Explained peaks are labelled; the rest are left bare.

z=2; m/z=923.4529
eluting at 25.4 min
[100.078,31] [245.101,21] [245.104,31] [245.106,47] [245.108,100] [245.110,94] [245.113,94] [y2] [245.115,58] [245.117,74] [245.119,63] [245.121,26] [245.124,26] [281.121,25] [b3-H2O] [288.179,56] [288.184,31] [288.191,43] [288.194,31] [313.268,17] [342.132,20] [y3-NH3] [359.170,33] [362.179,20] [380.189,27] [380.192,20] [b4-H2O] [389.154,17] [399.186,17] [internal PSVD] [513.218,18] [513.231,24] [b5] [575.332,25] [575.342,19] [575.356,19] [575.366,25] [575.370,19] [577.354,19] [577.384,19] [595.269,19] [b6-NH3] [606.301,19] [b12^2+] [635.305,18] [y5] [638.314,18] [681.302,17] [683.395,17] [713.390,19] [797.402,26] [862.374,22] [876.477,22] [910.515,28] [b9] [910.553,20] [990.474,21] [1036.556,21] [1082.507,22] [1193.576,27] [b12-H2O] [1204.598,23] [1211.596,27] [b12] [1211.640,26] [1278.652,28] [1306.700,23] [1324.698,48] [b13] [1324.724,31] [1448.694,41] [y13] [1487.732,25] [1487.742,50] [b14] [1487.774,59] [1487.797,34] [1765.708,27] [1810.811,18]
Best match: NPSVDVKGIGDELYNPE [99%]
Calculated mass: 1844.8792 Da
Mass error: +6.5 ppm
Species: Homo sapiens
Measured neutral mass: 1844.891 Da
Order taken from the database: N1-V4, V6-I9, G10-E12, P16-E17

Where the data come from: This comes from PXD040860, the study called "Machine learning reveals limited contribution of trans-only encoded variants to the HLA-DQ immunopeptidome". The sample comes from Homo sapiens. Digestion: none; peptides measured without protease treatment. Instrument: TripleTOF 5600.